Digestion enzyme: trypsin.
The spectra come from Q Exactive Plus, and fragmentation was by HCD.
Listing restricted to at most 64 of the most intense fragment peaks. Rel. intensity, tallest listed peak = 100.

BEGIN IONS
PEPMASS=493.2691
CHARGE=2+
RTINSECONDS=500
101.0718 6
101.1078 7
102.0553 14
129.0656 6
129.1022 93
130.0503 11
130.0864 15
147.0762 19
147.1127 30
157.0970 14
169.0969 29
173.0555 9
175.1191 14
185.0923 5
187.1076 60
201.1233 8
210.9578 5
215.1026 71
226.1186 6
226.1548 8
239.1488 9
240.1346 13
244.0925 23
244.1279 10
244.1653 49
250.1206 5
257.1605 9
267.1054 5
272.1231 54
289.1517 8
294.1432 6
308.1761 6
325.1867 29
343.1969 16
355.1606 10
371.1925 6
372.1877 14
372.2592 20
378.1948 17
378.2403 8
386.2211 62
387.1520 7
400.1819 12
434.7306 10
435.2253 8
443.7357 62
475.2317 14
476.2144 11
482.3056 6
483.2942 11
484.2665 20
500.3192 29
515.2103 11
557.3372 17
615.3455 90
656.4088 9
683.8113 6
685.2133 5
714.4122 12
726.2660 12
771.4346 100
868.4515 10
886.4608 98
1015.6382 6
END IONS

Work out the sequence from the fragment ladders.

Precursor record: m/z 493.2691 | charge 2+ | neutral mass 984.524 Da.

y ions: C-terminus first, starting mass water plus a proton (19.018):
y1 147.1127: +128.0949 = K
y2 244.1653: +97.0526 = P
y3 372.2592: +128.0939 = K
y4 500.3192: +128.0600 = Q
y5 615.3455: +115.0263 = D
y6 714.4122: +99.0667 = V
y7 771.4346: +57.0224 = G
y8 886.4608: +115.0262 = D
MH+ - last y ion: 99.07 = V

Start at 1.007 (a proton) and follow the b series from the N-terminus:
b2 215.1026: +214.0953 = a gap, perhaps D + V
b3 272.1231: +57.0205 = G
b4 371.1925: +99.0694 = V

So the match is VDGVDQKPK, and its mass works out to 984.524 Da.

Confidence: high
Annotation: 101.0718: immonium Q | 101.1078: immonium K | 129.1022: y1-H2O | 130.0864: y1-NH3 | 147.1127: y1 | 157.0970: GV internal | 173.0555: DG internal | 187.1076: a2 | 215.1026: b2 | 226.1548: y2-H2O | 244.0925: DQ internal | 244.1279: a3 | 244.1653: y2 | 257.1605: QK internal | 272.1231: b3 | 308.1761: y5++ | 343.1969: a4 | 371.1925: b4 | 372.1877: DQK internal | 372.2592: y3 | 386.2211: y7++ | 387.1520: DGVD internal | 400.1819: GVDQ internal | 434.7306: y8-H2O++ | 435.2253: y8-NH3++ | 443.7357: y8++ | 482.3056: y4-H2O | 483.2942: y4-NH3 | 484.2665: precursor-H2O++ | 500.3192: y4 | 615.3455: y5 | 714.4122: y6 | 771.4346: y7 | 868.4515: y8-H2O | 886.4608: y8